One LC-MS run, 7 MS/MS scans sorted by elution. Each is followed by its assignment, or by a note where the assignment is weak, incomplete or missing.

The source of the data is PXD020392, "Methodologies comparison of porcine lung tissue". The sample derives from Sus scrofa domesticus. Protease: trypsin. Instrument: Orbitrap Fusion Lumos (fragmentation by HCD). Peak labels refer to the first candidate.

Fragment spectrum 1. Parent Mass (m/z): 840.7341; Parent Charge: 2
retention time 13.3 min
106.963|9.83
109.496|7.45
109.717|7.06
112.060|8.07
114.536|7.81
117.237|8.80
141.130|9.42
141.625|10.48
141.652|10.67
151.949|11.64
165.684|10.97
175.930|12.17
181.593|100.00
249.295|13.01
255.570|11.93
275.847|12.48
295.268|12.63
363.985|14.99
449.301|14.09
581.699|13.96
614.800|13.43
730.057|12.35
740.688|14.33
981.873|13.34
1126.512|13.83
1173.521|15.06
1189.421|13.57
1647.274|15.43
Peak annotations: -
Proposed sequence: no confident match

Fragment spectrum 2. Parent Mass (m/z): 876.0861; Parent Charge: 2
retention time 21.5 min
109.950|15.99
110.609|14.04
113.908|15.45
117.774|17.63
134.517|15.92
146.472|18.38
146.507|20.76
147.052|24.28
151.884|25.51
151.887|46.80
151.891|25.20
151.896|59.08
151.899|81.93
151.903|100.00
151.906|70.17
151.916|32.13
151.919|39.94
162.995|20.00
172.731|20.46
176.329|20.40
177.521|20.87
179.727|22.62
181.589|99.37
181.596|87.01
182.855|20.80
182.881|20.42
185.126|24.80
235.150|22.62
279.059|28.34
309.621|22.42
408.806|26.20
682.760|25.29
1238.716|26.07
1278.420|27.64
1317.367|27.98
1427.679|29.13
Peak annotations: -
Proposed sequence: unassigned

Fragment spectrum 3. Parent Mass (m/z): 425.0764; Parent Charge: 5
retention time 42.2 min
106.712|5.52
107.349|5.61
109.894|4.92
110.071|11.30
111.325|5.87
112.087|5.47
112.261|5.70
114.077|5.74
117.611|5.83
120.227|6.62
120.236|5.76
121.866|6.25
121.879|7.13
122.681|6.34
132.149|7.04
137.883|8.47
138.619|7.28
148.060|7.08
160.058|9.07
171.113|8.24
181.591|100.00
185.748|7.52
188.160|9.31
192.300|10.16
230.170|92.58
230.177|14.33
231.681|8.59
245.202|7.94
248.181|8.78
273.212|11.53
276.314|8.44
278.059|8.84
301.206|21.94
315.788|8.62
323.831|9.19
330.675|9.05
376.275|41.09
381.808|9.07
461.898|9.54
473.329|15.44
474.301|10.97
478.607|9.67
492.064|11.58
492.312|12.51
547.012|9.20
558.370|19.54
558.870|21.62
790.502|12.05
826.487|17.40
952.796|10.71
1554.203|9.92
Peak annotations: -
Proposed sequence: unidentified

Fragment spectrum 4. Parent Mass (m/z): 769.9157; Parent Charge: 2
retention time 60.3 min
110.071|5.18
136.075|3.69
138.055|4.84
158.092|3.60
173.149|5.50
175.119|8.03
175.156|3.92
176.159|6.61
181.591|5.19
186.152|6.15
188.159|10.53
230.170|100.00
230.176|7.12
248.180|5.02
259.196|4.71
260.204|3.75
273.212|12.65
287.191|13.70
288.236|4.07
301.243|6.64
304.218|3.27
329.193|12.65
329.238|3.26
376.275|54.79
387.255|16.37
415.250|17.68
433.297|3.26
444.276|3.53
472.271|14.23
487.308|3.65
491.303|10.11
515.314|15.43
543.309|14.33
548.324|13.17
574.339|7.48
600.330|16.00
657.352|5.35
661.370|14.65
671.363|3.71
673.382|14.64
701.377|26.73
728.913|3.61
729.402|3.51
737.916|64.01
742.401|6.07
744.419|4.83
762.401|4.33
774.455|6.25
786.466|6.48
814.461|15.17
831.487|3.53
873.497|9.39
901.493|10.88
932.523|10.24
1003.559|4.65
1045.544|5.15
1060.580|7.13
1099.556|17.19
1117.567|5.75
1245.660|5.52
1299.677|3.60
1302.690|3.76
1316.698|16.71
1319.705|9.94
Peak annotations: -
Proposed sequence: no reliable match

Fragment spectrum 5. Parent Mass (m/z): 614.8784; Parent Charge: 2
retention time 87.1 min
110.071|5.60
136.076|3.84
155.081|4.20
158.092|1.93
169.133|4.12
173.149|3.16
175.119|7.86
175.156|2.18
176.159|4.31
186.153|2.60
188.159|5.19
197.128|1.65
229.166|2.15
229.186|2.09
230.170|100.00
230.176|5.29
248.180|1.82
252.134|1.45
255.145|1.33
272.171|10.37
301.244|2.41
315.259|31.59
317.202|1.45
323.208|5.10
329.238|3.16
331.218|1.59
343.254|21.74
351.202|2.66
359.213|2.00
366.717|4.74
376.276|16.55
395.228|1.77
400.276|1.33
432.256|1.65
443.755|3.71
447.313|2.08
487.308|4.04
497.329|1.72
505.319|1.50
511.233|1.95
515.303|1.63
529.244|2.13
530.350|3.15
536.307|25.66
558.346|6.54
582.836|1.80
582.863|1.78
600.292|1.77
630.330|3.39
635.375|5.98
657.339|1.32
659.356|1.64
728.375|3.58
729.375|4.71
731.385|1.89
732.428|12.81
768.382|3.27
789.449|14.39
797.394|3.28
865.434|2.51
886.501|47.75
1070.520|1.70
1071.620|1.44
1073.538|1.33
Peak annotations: 376.276 [y1], 536.307 [y2], 635.375 [y3], 732.428 [y4], 366.717 [y4++], 789.449 [y5], 395.228 [y5++], 886.501 [y6], 443.755 [y6++], 343.254 [b1], 497.329 [b3], 315.259 [a1], 155.081 [internal PG], 169.133 [internal PV-CO], 197.128 [internal PV], 252.134 [internal PGP], 351.202 [internal PGPV], 511.233 [internal PGPVC[+57.0215]], 230.170 [cleaved tag]
Proposed sequence: [+229.1629]-IPGPVC[+57.0215]K[+229.1629]
ID confidence: fairly high, 85%
Explained intensity: 69%

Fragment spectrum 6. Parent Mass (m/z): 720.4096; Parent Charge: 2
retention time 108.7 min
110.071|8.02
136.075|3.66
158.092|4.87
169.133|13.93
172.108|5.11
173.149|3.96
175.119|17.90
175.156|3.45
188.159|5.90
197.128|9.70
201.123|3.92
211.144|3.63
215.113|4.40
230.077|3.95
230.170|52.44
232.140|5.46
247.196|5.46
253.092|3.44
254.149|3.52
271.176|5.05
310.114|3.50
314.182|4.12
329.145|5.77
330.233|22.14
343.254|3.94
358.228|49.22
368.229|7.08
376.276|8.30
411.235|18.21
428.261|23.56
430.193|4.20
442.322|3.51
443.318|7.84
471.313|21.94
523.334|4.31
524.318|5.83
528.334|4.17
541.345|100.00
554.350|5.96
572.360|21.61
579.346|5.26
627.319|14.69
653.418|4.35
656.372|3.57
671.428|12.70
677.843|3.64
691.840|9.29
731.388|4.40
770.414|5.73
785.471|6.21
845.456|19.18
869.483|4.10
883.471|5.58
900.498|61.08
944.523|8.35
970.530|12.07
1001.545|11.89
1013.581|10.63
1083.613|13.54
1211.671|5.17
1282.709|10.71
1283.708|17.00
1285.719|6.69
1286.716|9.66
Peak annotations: -
Proposed sequence: unknown

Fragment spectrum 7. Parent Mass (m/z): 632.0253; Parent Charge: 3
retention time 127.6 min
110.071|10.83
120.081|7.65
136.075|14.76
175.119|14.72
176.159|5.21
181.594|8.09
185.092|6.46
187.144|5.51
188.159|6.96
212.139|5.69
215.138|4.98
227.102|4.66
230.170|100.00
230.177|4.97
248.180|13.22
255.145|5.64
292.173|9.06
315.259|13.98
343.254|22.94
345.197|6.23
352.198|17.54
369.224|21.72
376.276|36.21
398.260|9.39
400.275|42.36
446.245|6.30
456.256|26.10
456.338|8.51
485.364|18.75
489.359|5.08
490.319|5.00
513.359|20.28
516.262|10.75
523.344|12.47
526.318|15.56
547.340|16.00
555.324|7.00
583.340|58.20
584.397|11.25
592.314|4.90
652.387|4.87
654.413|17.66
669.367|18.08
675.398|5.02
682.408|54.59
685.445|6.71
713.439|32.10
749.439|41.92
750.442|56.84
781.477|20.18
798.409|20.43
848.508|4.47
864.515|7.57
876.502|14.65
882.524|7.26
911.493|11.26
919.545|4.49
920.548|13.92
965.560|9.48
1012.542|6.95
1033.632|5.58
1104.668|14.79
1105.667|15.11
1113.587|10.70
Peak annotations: -
Proposed sequence: no reliable match
A peptide near this m/z would explain some peaks: [+229.1629]-ILQEYITQQGNK[+229.1629]/3 at m/z 631.70, with 376.276 [y1], 456.338 [b2], 490.319 [y2], 547.340 [y3], 584.397 [b3], 675.398 [y4], 713.439 [b4], 876.502 [b5]